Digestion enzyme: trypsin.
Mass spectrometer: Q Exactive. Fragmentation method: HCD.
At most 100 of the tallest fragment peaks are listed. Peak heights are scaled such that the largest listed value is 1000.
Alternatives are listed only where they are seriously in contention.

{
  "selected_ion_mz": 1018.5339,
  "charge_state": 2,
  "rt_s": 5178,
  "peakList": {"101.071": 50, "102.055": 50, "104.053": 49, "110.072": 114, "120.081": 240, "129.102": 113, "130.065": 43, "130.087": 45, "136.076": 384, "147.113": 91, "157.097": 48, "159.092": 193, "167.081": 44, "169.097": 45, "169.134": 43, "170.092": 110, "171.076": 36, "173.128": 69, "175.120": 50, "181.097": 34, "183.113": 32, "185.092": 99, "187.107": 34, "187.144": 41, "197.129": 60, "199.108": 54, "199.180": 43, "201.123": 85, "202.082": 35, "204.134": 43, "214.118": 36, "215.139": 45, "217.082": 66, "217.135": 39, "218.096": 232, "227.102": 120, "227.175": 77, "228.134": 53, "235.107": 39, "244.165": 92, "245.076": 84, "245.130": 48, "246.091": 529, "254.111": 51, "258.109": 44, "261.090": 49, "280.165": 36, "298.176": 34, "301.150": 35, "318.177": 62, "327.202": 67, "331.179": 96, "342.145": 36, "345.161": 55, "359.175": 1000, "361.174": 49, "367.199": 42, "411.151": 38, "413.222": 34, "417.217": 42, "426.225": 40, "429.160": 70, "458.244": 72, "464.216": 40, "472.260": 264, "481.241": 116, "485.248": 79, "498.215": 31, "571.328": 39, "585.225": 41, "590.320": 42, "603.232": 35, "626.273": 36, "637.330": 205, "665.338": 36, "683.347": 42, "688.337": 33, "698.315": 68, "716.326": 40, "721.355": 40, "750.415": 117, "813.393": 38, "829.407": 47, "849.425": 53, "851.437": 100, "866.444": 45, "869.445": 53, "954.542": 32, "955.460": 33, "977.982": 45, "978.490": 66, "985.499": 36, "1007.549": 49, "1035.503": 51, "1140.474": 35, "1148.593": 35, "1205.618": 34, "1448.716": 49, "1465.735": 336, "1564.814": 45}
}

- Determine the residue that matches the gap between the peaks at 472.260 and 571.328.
  Gap of 99.068 observed, consistent with residue mass 99.068 for valine (V).

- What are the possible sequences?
  NMIIVPEMTGSIIGVYNGK
How sure: firm, 99%

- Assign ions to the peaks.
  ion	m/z
y1	147.113
y2	204.134
y3	318.177
y4	481.241
y6	637.330
y7	750.415
y10	1007.549
y14	1465.735
y15	1564.814
b2	246.091
b3	359.175
b4	472.260
b5	571.328
y1-H2O	129.102
y1-NH3	130.087
y2-NH3	187.107
y3-NH3	301.150
y4-NH3	464.216
y14-NH3	1448.716
b3-NH3	342.145
a2	218.096
a3	331.179
internal-GV	157.097
internal-VP-CO	169.134
internal-SI-CO	173.128
internal-SI-H2O	183.113
internal-VP	197.129
internal-PE-CO	199.108
internal-II-CO	199.180
internal-SI	201.123
internal-PE	227.102
internal-II	227.175
internal-MI	245.130
internal-EM	261.090
imm E	102.055
imm M	104.053
imm Y	136.076

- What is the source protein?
  40S ribosomal protein S15 (RpS15, Q7JZW2), residues 85 to 103.

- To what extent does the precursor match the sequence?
  Using the theoretical m/z of 1018.5314, one obtains an error of +2.5 ppm.